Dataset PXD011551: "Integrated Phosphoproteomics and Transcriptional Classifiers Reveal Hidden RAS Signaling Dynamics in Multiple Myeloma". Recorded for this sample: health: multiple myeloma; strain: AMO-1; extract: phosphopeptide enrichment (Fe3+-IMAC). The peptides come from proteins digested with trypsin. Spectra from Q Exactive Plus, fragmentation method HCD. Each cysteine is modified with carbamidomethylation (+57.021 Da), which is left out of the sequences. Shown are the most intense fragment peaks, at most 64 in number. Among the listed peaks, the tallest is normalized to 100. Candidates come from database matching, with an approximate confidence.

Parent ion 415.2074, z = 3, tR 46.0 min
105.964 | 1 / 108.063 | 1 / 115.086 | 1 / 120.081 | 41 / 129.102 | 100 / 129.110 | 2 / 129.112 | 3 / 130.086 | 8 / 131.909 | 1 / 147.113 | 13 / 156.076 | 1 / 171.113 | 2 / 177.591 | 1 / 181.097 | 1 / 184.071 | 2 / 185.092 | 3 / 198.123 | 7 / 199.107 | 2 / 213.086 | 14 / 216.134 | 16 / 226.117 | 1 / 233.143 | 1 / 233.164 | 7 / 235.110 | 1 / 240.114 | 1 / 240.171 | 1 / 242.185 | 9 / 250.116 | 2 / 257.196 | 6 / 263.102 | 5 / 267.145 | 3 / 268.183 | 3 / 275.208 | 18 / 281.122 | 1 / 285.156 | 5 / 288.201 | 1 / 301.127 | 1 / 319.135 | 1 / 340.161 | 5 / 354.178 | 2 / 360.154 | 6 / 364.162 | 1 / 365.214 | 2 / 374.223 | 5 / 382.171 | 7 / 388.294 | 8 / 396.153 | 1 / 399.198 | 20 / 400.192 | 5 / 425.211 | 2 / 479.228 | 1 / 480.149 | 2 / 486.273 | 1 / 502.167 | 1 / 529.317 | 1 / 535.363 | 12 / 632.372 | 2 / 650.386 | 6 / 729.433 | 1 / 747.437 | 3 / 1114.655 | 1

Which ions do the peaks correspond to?
147.113 -> y1 +K, 275.208 -> y2 +K, 388.294 -> y3 +L, 535.363 -> y4 +F, 268.183 -> y4^2, 650.386 -> y5 +D, 747.437 -> y6 +P, 374.223 -> y6^2, 216.134 -> b2 +SK, 129.102 -> y1-H2O, 130.086 -> y1-NH3, 257.196 -> y2-H2O, 632.372 -> y5-H2O, 729.433 -> y6-H2O, 365.214 -> y6-H2O^2, 198.123 -> b2-H2O, 199.107 -> b2-NH3, 285.156 -> b3-H3PO4, 399.198 -> b4-H3PO4, 480.149 -> b4-NH3, 185.092 -> internal PD-CO, 213.086 -> internal PD, 242.185 -> internal LK, 263.102 -> internal DF, 360.154 -> internal PDF, 120.081 -> immonium F

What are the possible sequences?
SKS(ph)NPDFLKK
Assignment confidence: 90%
Runners-up: S(ph)KSNPDFLKK [10%]
Too few site-determining ions to place the modification firmly.